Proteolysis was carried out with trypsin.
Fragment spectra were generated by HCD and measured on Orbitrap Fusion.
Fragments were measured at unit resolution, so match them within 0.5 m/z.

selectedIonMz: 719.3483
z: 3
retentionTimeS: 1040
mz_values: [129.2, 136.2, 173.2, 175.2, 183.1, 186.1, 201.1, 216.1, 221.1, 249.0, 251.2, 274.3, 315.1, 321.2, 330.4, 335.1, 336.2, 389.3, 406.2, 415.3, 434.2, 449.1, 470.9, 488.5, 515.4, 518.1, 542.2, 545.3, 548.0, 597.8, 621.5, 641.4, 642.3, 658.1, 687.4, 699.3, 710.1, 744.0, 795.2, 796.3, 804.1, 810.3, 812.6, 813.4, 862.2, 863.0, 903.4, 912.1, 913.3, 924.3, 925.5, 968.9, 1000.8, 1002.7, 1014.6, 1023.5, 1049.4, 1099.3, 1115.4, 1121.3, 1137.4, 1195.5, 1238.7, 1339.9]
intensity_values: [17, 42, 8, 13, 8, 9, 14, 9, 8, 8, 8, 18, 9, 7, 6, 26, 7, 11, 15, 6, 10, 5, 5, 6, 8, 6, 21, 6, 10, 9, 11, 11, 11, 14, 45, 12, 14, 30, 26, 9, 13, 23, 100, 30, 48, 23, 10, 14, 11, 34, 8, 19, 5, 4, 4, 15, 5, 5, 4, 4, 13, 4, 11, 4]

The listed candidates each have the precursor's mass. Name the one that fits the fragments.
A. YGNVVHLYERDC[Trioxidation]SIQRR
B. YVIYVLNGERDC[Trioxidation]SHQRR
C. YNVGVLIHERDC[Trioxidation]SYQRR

A, namely YGNVVHLYERDC[Trioxidation]SIQRR. Looking at matched b and y ions, we get 14 for A, 2 for B and 8 for C.

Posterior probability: 0.90
Fragment assignments: 812.6 is y12(2+), 862.2 is y13(2+), 687.4 is y10(2+), 136.2 is imm(Y), 744.0 is y11(2+), 335.1 is b3, 810.3 is y6, 542.2 is y12(3+), 968.9 is y15(2+), 406.2 is a4 or y6(2+), 175.2 is y1, 642.3 is y5-17 or a6, 641.4 is y5-18, 434.2 is b4, 221.1 is b2, 330.4 is y5(2+)